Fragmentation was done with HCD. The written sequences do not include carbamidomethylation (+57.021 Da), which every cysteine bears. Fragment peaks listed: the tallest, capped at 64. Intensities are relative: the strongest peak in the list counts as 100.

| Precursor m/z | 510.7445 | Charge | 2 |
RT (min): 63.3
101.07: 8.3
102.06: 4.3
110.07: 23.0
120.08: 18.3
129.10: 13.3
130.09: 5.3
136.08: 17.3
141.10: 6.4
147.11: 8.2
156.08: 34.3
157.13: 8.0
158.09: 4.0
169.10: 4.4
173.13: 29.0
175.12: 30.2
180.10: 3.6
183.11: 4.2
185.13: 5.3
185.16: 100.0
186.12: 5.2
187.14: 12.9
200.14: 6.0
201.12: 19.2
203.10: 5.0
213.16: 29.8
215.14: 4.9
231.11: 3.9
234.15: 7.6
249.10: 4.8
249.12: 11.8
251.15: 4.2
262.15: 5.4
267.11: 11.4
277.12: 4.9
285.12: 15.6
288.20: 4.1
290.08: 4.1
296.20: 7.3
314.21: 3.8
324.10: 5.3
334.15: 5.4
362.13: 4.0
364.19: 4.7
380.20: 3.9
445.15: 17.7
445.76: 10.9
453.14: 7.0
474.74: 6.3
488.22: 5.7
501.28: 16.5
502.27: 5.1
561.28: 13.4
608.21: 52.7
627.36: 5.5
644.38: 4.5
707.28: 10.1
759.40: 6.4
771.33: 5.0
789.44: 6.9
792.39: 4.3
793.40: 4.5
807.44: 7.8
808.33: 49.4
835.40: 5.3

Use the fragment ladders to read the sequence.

The precursor at m/z 510.7445, charge 2+, has a neutral mass of 1019.474 Da.

y-ion series, C-terminus onward, starting at 19.018 (water plus a proton):
y1 156.08: +137.06 = H
y2 285.12: +129.04 = E
y3 445.15: +160.03 = C(+57.02)
y4 608.21: +163.06 = Y
y5 707.28: +99.07 = V
y6 808.33: +101.05 = T
Step from the last y ion to MH+: 212.15 = a gap consistent with L/I + V

Take a proton (1.007) as the start and read the b series from the N-terminus:
b2 213.16: +212.15 = a gap consistent with L/I + V
b3 314.21: +101.05 = T

Combined: <212.15>TVYCEH. These steps give only the mass of each gap.

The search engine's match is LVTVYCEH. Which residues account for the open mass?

Gap 212.15 -> LV (212.152)
The peptide's calculated mass is 1019.475 Da.

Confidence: almost certain, 99%
Annotated peaks: 102.06 immonium E; 110.07 immonium H; 136.08 immonium Y; 156.08 y1; 173.13 int(VT-CO); 183.11 int(VT-H2O); 185.16 a2; 201.12 int(VT); 213.16 b2; 267.11 y2-H2O; 285.12 y2; 290.08 int(CE); 296.20 b3-H2O; 314.21 b3; 324.10 int(YC); 364.19 int(TVY); 445.15 y3; 453.14 int(YCE); 608.21 y4; 707.28 y5; 808.33 y6